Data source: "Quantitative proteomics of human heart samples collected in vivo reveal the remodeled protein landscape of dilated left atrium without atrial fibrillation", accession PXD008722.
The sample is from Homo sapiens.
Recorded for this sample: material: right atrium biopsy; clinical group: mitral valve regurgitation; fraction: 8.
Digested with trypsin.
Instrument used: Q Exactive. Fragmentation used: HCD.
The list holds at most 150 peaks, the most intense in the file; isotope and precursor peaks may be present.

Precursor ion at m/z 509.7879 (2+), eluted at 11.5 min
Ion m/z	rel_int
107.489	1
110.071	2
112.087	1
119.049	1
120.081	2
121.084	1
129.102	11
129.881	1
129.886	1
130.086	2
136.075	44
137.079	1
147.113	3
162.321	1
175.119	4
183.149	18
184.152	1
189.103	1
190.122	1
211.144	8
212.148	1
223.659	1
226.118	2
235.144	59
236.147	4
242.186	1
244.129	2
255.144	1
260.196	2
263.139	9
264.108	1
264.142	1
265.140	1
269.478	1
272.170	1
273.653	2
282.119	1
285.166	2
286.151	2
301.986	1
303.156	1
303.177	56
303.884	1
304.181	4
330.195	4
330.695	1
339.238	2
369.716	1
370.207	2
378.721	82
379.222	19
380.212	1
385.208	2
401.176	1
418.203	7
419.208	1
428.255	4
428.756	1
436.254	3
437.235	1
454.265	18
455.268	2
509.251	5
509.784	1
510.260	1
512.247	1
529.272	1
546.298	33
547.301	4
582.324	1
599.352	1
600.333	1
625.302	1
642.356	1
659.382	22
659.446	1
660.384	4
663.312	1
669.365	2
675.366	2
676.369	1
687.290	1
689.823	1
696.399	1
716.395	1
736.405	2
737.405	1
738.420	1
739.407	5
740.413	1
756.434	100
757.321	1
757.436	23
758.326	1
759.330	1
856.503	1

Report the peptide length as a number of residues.
8 residues.

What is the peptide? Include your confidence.
YVPLKDQR
Confidence: 0.99

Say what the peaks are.
imm R-NH3 (112.087); imm Y (136.075); imm Y 13C (137.079); y1 (175.119); int PL-CO (183.149); int PL-CO 13C (184.152); int PL (211.144); int PL 13C (212.148); a2 (235.144); a2 13C (236.147); int LK (242.186); int KD (244.129); b2 (263.139); b2 13C (264.142); y4-NH3 2+ (265.140); y4 2+ (273.653); y2-H2O (285.166); y2-NH3 (286.151); y2 (303.177); y2 13C (304.181); y5 2+ (330.195); y5 2+ 13C (330.695); int PLK (339.238); y6-H2O 2+ (369.716); y6-NH3 2+ (370.207); y6 2+ (378.721); y6 2+ 13C (379.222); y3-NH3 (401.176); y3 (418.203); y3 13C (419.208); y7 2+ (428.255); y7 2+ 13C (428.756); int PLKD (454.265); int PLKD 13C (455.268); precursor 2+ (509.784); y4-NH3 (529.272); y4 (546.298); y4 13C (547.301); int PLKDQ (582.324); y5-NH3 (642.356); y5 (659.382); y5 13C (660.384); b6 (716.395); y6-H2O (738.420); y6-NH3 (739.407); y6-NH3 13C (740.413); y6 (756.434); y6 13C (757.436)

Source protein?
Phosphorylase b kinase regulatory subunit beta (PHKB, Q93100), residues 470 to 477.

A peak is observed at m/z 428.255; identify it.
Identity of m/z 428.255: y7 2+ - the last 7 residues (VPLKDQR), charge 2+.